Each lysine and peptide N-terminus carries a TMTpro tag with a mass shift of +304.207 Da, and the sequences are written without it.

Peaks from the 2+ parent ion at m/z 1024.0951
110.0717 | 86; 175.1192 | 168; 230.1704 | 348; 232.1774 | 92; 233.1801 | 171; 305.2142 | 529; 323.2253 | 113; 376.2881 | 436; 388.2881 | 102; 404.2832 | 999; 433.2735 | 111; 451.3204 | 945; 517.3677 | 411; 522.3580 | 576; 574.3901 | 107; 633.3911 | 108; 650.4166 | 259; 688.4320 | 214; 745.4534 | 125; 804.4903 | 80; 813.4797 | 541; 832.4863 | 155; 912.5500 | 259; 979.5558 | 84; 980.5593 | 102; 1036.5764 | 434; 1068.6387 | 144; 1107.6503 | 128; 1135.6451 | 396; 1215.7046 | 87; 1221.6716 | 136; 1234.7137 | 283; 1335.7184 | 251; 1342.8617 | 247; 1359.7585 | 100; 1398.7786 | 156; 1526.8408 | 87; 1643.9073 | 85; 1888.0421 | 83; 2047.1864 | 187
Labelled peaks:
- 451.3204: y1 +K
- 522.3580: y2 +A
- 650.4166: y3 +Q
- 813.4797: y4 +Y
- 912.5500: y5 +V
- 1068.6387: y7 +GV
- 1215.7046: y8 +F
- 1359.7585: y10 +GS
- 1643.9073: y13 +IGN
- 404.2832: b1 +V
- 517.3677: b2 +I
- 574.3901: b3 +G
- 688.4320: b4 +N
- 745.4534: b5 +G
- 832.4863: b6 +S
- 979.5558: b7 +F
- 1036.5764: b8 +G
- 1135.6451: b9 +V
- 1234.7137: b10 +V
- 633.3911: y3-NH3
- 376.2881: a1
- 804.4903: a6
- 1107.6503: a9
- 2047.1864: precursor
- 305.2142: whole tag
- 980.5593: b7 13C
Proposed peptides:
#1 VIGNGSFGVVYQAK	near certain, 99%
Mass error: -0.1 ppm | Bond coverage: 13 of 13 | Protein: Glycogen synthase kinase-3 beta (GSK3B, P49841) | Location: 61-74 | Precursor neutral mass: 2046.176 Da | Order taken from the database: none

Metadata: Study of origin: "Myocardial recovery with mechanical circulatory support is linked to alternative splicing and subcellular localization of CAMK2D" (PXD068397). Species sampled: Homo sapiens. Peptides were generated by digestion with trypsin. MS used: Q Exactive HF-X. Where isotope peaks gave a fragment's charge, it was converted to its singly charged m/z.